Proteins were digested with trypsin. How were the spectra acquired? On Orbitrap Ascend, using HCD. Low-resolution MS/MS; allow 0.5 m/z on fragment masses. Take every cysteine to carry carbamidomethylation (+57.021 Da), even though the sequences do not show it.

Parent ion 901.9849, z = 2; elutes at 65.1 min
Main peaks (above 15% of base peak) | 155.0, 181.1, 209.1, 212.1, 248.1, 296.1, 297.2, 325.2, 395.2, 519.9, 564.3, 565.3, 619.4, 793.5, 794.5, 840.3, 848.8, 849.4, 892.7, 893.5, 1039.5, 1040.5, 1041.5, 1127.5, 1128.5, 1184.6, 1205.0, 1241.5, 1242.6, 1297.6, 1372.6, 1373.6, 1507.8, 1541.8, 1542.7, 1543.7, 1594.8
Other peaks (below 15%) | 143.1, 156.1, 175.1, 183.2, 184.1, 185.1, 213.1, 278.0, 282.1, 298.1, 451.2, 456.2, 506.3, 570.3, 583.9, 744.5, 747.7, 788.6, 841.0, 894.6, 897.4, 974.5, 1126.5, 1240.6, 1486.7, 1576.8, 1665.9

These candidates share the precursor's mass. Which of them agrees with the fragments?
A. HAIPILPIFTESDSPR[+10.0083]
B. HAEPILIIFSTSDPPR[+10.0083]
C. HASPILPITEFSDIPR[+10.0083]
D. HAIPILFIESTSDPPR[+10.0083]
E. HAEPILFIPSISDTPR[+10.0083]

C - HASPILPITEFSDIPR[+10.0083].

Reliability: confident
Ion assignments: 185.1: y1; 282.1: y2; 395.2: y3; 744.5: y6; 974.5: y8; 1184.6: y10; 1297.6: y11; 1507.8: y13; 1594.8: y14; 1665.9: y15; 209.1: b2; 296.1: b3; 506.3: b5; 619.4: b6; 583.9: y10-H2O(2+); 1576.8: y14-H2O; 278.0: b3-H2O; 181.1: a2; 892.7: precursor-H2O(2+)